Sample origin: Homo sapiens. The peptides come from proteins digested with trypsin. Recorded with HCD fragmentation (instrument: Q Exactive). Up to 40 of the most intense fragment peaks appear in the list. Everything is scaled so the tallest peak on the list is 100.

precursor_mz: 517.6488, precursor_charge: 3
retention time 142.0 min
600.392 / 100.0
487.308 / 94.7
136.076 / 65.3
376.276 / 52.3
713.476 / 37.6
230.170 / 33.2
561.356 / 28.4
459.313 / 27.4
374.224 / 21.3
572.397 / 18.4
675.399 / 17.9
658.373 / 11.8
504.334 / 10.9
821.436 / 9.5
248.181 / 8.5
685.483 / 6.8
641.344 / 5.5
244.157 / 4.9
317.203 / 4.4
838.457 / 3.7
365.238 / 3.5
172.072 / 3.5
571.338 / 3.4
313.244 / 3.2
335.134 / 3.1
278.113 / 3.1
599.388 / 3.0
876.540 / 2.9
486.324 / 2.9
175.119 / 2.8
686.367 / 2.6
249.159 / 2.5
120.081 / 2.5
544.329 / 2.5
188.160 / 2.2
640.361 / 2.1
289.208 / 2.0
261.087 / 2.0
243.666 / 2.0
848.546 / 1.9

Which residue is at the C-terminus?
K, lysine.

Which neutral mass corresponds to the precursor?
A neutral mass of 1549.925 Da follows from (m/z − 1.00728) × 3.

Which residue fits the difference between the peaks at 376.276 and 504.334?
The peaks are 128.058 apart, matching glutamine (Q) with residue mass 128.059.

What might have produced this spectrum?
(+229.16)-SGLLLYNGQK(+229.16), probability 99%

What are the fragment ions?
y1: 376.276
y2: 504.334
y3: 561.356
y4: 675.399
y5: 838.457
b1: 317.203
b2: 374.224
b3: 487.308
b4: 600.392
b5: 713.476
b6: 876.540
y2-H2O: 486.324
y2-NH3++: 244.157
y3-NH3: 544.329
y4-NH3: 658.373
y5-NH3: 821.436
a1: 289.208
a3: 459.313
a4: 572.397
a5: 685.483
a6: 848.546
internal NG: 172.072
internal YN: 278.113
internal YNG: 335.134
imm. Y: 136.076
intact tag: 230.170

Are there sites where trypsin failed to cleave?
No.

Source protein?
Agrin (AGRN, O00468), residues 1674 to 1683.

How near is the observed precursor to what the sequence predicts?
m/z calculated: 517.6484. Resulting error: +0.8 ppm.